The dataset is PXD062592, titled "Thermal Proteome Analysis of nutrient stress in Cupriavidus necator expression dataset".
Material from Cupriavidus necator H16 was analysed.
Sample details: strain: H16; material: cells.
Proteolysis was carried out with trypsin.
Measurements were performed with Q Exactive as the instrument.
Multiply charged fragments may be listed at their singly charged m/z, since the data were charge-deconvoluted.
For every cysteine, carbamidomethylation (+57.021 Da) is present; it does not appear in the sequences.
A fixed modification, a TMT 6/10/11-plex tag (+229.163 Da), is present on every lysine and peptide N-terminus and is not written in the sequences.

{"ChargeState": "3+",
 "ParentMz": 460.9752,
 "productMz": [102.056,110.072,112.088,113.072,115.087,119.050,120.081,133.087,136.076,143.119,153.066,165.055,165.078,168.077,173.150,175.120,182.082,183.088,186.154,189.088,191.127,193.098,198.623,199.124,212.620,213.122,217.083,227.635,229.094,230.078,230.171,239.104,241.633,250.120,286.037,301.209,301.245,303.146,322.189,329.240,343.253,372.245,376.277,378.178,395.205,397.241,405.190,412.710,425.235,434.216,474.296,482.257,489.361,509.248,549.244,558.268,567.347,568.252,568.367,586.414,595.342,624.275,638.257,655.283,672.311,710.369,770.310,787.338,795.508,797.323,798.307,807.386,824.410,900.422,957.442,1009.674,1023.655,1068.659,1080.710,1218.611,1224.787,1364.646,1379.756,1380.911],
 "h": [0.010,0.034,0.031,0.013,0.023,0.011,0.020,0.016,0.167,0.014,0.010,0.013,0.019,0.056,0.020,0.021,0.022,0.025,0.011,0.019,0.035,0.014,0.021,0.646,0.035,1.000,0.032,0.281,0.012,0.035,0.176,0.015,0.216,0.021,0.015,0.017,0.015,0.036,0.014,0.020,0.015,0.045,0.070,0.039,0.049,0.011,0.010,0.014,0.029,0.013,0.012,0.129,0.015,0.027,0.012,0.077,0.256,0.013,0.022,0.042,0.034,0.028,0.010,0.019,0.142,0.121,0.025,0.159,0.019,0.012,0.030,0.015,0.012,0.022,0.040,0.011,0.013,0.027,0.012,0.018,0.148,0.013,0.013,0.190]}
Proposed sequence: AAPVARPLK (moderate)
Ion assignments:
precursor+ 1380.911
cleaved tag 230.171
y1+ 376.277
b2+ 372.245
y3+ 586.414
Imm-R-NH3 112.088
b4+ 568.367
b6+ 795.508
b1+ 301.209
y2+ 489.361
y8+ 1080.710
y7+ 1009.674